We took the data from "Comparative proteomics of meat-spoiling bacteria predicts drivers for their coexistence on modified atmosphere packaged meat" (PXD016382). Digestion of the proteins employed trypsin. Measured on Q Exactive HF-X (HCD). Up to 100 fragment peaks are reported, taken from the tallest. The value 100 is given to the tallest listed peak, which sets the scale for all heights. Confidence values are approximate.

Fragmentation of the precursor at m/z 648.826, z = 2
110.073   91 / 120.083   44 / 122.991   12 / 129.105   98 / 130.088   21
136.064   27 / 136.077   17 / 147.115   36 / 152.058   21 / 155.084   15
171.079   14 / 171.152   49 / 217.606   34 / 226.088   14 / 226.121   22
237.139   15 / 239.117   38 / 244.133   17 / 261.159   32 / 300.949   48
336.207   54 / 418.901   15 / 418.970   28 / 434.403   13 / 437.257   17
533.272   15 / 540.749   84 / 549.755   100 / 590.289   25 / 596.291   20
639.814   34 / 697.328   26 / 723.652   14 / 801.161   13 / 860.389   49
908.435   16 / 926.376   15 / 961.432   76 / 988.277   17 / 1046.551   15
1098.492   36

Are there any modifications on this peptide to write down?
No, there is none to report.

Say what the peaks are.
{"110.073": "imm. H", "129.105": "y1-H2O+", "130.088": "y1-NH3+", "136.077": "imm. Y", "147.115": "y1+", "171.152": "a2+", "237.139": "int VH", "239.117": "int HT", "244.133": "y2-NH3+", "261.159": "y2+", "336.207": "b3+", "437.257": "b4+", "540.749": "y9-H2O++", "549.755": "y9++", "590.289": "y10-H2O++", "639.814": "parent-H2O++", "697.328": "y6+", "860.389": "y7+", "961.432": "y8+", "1098.492": "y9+"}

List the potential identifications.
- VVHTYSGYENK (99%)

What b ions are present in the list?
b3 and b4.

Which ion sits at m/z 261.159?
The ion at m/z 261.159 is y2+, corresponding to the last 2 residues (NK), charge 1+.

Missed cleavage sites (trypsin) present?
No site was missed.

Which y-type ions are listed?
y1, y2, y6, y7, y8 and y9.